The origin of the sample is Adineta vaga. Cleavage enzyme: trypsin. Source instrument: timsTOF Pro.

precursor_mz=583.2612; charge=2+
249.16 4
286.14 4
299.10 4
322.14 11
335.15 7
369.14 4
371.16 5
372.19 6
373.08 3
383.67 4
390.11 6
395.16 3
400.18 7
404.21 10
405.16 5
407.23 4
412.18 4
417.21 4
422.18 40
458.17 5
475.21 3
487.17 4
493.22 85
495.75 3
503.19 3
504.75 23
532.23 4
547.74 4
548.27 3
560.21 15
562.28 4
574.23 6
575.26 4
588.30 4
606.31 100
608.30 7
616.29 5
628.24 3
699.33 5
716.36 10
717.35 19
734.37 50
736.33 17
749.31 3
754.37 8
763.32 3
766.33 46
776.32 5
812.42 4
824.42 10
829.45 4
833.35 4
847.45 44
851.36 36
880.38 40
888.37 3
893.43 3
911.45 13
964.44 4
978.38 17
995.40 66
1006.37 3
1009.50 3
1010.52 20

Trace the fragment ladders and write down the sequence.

Precursor neutral mass is 1164.508 Da (m/z 583.2612, charge state 2+).

y series, read from the C-terminus, beginning at water plus a proton (19.018):
y2 335.15: +316.13 = a gap (could be C(+57.02) + R, in either order)
y3 422.18: +87.03 = S
y4 493.22: +71.04 = A
y5 606.31: +113.09 = L/I
y6 766.33: +160.02 = C(+57.02)
y7 880.38: +114.05 = N
y8 995.40: +115.02 = D
MH+ minus the last y ion: 170.12 = a gap (could be A + V, or G + L/I, in either order)

b ladder, read from the N-terminal end, beginning with a proton (1.007):
b? 286.14: +285.13 = a gap (could be E + R, or V + W, in either order)
b? 400.18: +114.04 = N
b? 560.21: +160.03 = C(+57.02)

That gives [gap 170.12]DNC(cam)LAS[gap 316.13]; these steps do not settle the rest. Each L may be isoleucine.

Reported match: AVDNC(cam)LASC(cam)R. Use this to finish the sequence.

170.12 = AV (calculated 170.106)
316.13 = C(cam)R (calculated 316.132)
Whole peptide: calculated 1164.502 Da, measured 1164.508.

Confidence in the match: 0.99
What each peak is:
| m/z | ion |
|---|---|
| 335.15 | y2 |
| 422.18 | y3 |
| 493.22 | y4 |
| 606.31 | y5 |
| 766.33 | y6 |
| 383.67 | y6++ |
| 880.38 | y7 |
| 995.40 | y8 |
| 547.74 | y9++ |
| 286.14 | b3 |
| 400.18 | b4 |
| 560.21 | b5 |
| 405.16 | y3-NH3 |
| 475.21 | y4-H2O |
| 588.30 | y5-H2O |
| 749.31 | y6-NH3 |
| 978.38 | y8-NH3 |
| 372.19 | a4 |
| 390.11 | int DNC(cam) |
| 503.19 | int DNC(cam)L |